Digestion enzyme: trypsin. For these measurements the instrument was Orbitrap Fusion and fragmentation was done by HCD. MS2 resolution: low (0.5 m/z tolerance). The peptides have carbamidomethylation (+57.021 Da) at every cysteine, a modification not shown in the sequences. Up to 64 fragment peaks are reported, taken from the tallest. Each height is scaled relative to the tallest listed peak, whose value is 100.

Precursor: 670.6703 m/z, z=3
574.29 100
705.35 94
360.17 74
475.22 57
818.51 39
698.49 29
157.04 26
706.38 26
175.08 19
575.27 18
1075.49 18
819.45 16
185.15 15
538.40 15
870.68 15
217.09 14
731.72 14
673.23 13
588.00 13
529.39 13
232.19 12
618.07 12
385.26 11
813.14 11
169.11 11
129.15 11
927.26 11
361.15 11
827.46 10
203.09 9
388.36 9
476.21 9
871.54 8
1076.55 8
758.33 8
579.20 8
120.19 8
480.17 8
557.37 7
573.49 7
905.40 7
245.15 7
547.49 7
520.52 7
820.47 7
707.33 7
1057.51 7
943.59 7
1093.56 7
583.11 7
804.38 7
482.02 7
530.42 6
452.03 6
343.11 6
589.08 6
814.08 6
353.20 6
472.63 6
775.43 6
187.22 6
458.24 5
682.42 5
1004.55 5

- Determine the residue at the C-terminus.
  Arginine [R].

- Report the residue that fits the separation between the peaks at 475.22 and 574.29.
  The residue matching the gap of 99.07 is valine (V), residue mass 99.07.

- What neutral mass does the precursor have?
  2008.989 Da, the result of (m/z minus 1.00728) times 3.

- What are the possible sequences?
  * ALMTGHFFTSVIMVDGQR 0.99

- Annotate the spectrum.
  120.19 = imm(F) | 157.04 = a(2) or y(1)-H2O | 175.08 = y(1) | 185.15 = b(2) | 343.11 = y(3)-NH3 | 353.20 = y(6)++ | 360.17 = y(3) | 361.15 = y(3) isotope | 458.24 = y(4)-NH3 | 475.22 = y(4) | 476.21 = y(4) isotope | 538.40 = b(10)-H2O++ | 547.49 = b(10)++ | 557.37 = y(5)-NH3 | 574.29 = y(5) | 575.27 = y(5) isotope | 588.00 = b(11)-H2O++ | 705.35 = y(6) | 706.38 = y(6) isotope | 758.33 = b(7) | 818.51 = y(7) | 819.45 = y(7) isotope | 905.40 = b(8) | 1004.55 = y(9) | 1075.49 = b(10)-H2O | 1076.55 = b(10)-H2O isotope | 1093.56 = b(10)

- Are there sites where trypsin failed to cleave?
  None were missed.